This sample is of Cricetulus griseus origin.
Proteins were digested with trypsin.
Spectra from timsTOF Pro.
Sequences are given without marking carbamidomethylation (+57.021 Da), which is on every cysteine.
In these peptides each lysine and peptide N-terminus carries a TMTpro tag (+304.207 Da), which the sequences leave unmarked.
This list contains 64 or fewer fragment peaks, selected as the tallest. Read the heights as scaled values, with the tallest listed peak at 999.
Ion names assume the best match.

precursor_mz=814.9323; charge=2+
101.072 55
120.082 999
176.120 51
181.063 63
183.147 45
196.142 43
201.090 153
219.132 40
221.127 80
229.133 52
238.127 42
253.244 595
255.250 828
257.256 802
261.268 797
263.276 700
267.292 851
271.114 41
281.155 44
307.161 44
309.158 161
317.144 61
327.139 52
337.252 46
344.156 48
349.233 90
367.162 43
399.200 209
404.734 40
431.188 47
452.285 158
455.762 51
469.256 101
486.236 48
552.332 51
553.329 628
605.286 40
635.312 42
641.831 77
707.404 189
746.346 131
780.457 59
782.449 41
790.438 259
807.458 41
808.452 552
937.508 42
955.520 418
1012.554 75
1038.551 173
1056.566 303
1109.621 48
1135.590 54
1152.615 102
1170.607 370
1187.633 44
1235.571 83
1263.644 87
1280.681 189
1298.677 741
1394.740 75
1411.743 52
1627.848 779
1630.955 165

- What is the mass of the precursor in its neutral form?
  1627.850 Da, the result of (m/z minus 1.00728) times 2.

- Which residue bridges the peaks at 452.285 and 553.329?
  Gap of 101.044 observed, consistent with residue mass 101.048 for threonine (T).

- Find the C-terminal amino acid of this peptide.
  It is alanine (A).

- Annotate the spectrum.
  452.285	b1 +F
553.329	b2 +T
707.404	b4 +PG
808.452	b5 +T
955.520	b6 +F
1056.566	b7 +T
1170.607	b8 +N
1298.677	b9 +Q
1411.743	b10 +I
201.090	y2-NH3
790.438	b5-H2O
937.508	b6-H2O
1038.551	b7-H2O
1394.740	b10-NH3
780.457	a5
344.156	internal TNQ
101.072	imm. Q
120.082	imm. F

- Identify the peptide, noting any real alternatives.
  1) FTPGTFTNQIQA (confidence 99%)

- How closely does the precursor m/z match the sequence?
  The error is -1.8 ppm, given a calculated m/z of 814.9338.

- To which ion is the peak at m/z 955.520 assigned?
  The ion b6 gives the peak at m/z 955.520; it corresponds to the first 6 residues (FTPGTF), charge 1+.

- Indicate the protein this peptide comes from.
  Small ribosomal subunit protein uS2 (Rpsa, P38982), residues 103 to 114 (other genes whose proteins hold it: 12).

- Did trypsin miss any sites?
  Missed cleavages: none.